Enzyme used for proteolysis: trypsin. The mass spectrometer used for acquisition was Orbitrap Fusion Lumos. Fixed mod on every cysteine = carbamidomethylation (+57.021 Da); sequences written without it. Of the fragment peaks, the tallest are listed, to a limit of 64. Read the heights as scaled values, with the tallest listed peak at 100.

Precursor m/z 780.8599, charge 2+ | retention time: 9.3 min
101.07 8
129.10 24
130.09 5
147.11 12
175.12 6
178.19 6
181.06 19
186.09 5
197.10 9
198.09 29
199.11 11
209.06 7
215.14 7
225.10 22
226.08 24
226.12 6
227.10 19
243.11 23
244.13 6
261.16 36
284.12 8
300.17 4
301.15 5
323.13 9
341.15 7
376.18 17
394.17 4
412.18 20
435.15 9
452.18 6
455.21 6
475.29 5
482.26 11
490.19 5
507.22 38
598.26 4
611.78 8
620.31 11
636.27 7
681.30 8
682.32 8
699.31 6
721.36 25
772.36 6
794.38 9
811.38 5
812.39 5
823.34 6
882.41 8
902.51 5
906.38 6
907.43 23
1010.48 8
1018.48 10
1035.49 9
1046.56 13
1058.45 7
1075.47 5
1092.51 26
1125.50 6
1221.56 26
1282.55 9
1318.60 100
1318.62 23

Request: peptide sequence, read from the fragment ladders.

Precursor at m/z 780.8599 and 2+, hence neutral mass 1559.705 Da.

Reading the y ions from the C-terminus, with water plus a proton (19.018) as the start:
y1 147.11: +128.09 = K
y2 261.16: +114.05 = N
y3 376.18: +115.02 = D
y4 507.22: +131.04 = M
y5 620.31: +113.09 = L/I
y6 721.36: +101.05 = T
y7 907.43: +186.07 = W
y8 1035.49: +128.06 = Q
y9 1092.51: +57.02 = G
y10 1221.56: +129.05 = E
y11 1318.62: +97.06 = P
What is left from the last y ion to MH+: 242.09 = possibly N + Q

From these steps alone: {242.09}PEGQWTLMDNK. L stands for leucine or isoleucine, which have the same mass.

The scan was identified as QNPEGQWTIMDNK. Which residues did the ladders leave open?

242.09: QN, 242.102 by calculation
The whole peptide comes to 1559.704 Da, against 1559.705 measured.

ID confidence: very strong
Peaks accounted for: a1 = 101.07, y1-H2O = 129.10, y1-NH3 = 130.09, y1 = 147.11, int(GQ) = 186.09, int(PE-CO) = 199.11, int(TI) = 215.14, b2-H2O = 225.10, b2-NH3 = 226.08, int(PE) = 227.10, b2 = 243.11, y2-NH3 = 244.13, y2 = 261.16, int(PEG) = 284.12, b3-NH3 = 323.13, int(NPE) = 341.15, y3 = 376.18, int(PEGQ) = 412.18, b4-NH3 = 452.18, y4-NH3 = 490.19, y4 = 507.22, y5 = 620.31, b6-H2O = 636.27, int(PEGQWT) = 699.31, y6 = 721.36, b7-NH3 = 823.34, y7 = 907.43, y8 = 1035.49, y9 = 1092.51, y10 = 1221.56, b11-H2O = 1282.55, y11 = 1318.62